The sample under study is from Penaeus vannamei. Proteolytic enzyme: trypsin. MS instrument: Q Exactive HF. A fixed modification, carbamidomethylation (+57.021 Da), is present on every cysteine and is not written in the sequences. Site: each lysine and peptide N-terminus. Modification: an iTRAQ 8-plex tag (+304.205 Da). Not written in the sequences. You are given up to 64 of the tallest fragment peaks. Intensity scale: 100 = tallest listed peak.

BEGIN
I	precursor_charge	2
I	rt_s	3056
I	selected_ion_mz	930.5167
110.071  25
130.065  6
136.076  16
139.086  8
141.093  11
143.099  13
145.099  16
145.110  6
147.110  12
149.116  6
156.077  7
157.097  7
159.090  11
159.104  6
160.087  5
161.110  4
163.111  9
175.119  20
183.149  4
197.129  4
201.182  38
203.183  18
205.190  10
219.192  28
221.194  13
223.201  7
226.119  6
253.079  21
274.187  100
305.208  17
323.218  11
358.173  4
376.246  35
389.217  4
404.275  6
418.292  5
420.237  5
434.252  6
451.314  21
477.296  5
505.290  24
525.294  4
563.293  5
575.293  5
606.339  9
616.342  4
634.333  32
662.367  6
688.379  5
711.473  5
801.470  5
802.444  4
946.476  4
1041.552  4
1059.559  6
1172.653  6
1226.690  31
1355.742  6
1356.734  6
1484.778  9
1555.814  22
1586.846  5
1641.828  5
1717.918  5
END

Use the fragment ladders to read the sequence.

Precursor neutral mass is 1859.019 Da (m/z 930.5167, charge state 2+).

Starting from water plus a proton (19.018), the y series reads from the C-terminus:
y1 175.119: +156.101 = R
y2 274.187: +99.068 = V
y3 389.217: +115.030 = D
y4 575.293: +186.076 = W
y5 688.379: +113.086 = L/I
y6 801.470: +113.091 = L/I
y? 1226.690: +425.220 = a gap, not read here
y? 1355.742: +129.052 = E
y? 1484.778: +129.036 = E
Delta mass, final y ion to intact peptide (MH+): 375.25 = A with the terminal +304.21

b-ion ladder, read starting at the N-terminus, from a single proton (1.007):
b1 376.246: +375.239 = A with the terminal +304.21
b2 505.290: +129.044 = E
b3 634.333: +129.043 = E
b? 946.476: +312.143 = a gap, not read here
b? 1059.559: +113.083 = L/I
b? 1172.653: +113.094 = L/I
b? 1586.846: +414.193 = a gap, not read here
End of the b ladder to MH+ - H2O: 255.17 = maybe R + V; order not shown

These singly charged ions give only part of the sequence: AEE<312.143>LLLWDVR. L is written for L/I.

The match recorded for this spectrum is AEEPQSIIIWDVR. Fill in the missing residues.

PQS accounts for the 312.143 gap (calc. 312.143).
Peptide mass: 1859.010 Da (calculated).

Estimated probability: 99%
Peak identities:
175.119: y1
274.187: y2
389.217: y3
575.293: y4
688.379: y5
801.470: y6
1226.690: y10
1355.742: y11
1484.778: y12
376.246: b1
505.290: b2
634.333: b3
946.476: b6
1059.559: b7
1172.653: b8
1586.846: b11
1041.552: b7-H2O
477.296: a2
606.339: a3
226.119: PQ internal
159.090: immonium W
1356.734: y11 isotope